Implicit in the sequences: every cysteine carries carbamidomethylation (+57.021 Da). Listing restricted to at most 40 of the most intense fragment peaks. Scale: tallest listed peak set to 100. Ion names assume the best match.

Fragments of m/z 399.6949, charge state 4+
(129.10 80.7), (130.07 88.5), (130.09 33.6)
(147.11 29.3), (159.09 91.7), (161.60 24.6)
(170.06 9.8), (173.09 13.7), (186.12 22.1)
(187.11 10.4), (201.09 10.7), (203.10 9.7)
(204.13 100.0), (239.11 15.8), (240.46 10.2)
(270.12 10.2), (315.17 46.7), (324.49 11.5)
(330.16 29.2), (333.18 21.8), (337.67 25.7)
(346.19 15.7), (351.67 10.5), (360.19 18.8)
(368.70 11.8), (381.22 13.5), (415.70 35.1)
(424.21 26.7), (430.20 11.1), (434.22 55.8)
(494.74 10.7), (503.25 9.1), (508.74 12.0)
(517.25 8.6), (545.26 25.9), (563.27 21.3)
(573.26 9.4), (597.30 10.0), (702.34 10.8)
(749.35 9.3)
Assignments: {"y_1": 147.11, "y_2": 204.13, "y_3": 333.18, "y_4": 434.22, "y_5": 563.27, "y_6": 749.35, "b_6 2+": 360.19, "b_6 3+": 240.46, "b_7 2+": 424.21, "b_8 2+": 517.25, "y_1-H2O": 129.10, "y_1-NH3": 130.09, "y_2-H2O": 186.12, "y_2-NH3": 187.11, "y_3-H2O": 315.17, "y_5-H2O": 545.26, "y_7-H2O 2+": 430.20, "b_6-NH3": 702.34, "b_6-NH3 2+": 351.67, "b_7-NH3 2+": 415.70, "b_8-NH3 2+": 508.74, "b_9-NH3 2+": 573.26, "int(TH)": 239.11, "imm W": 159.09}
Sequences that fit:
  KTHNTHQWETEGK, firm
Modifications: none; Molecular formula: C68H102N22O23; Calculated monoisotopic mass: 1594.7488 Da; Error: +1.0 ppm; Explained intensity: 70%; Backbone bonds with an ion: 7 of 12; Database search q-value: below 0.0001; Protein: Ankyrin repeat domain-containing protein 17 isoform X1 (LOC113496677, A0A7E5VUF2); Protein positions: 1862-1874; Measured neutral mass: 1594.750 Da; Residues whose order the peaks leave open: K1-H6

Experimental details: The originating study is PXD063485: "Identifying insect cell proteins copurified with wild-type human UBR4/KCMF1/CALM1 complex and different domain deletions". Organism: Trichoplusia ni. Experimental condition: strain: High Five cells; material: purified recombinant human UBR4/KCMF1/CALM1 complex with copurified insect proteins; extract: HisTrap affinity and size-exclusion purification. The protease used was trypsin. Acquisition: HCD on Orbitrap Exploris 480.